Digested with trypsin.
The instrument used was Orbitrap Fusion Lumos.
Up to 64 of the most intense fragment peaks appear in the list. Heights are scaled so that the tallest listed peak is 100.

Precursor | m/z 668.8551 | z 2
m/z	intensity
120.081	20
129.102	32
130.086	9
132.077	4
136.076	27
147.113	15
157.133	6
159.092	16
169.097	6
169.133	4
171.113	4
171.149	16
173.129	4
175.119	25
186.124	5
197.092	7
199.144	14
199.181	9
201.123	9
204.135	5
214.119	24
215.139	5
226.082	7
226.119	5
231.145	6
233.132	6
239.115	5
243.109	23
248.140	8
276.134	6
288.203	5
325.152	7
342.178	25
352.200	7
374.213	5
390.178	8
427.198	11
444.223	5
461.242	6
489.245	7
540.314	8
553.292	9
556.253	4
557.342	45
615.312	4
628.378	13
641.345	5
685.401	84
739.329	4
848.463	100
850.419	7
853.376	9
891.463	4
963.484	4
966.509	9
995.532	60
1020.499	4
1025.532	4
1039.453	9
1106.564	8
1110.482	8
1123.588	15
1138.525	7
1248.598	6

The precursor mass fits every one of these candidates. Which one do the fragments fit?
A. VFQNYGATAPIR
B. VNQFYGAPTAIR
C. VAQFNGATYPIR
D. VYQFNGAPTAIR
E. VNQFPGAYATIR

B, namely VNQFYGAPTAIR. b and y ions that find a matching peak: 7 for A, 11 for B, 4 for C, 5 for D and 8 for E.

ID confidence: 99%
Explained peaks:
imm. F: 120.081
imm. Y: 136.076
int AP: 169.097
y1: 175.119
a2: 186.124
b2-NH3: 197.092
b2: 214.119
int GAP: 226.119
int NQ: 243.109
int QF-CO: 248.140
int QF: 276.134
y2: 288.203
b3-NH3: 325.152
b3: 342.178
int NQF: 390.178
b4: 489.245
y5-NH3: 540.314
y10-H2O 2+: 553.292
y5: 557.342
y6: 628.378
y7: 685.401
y8: 848.463
y9: 995.532
y10-NH3: 1106.564
y10: 1123.588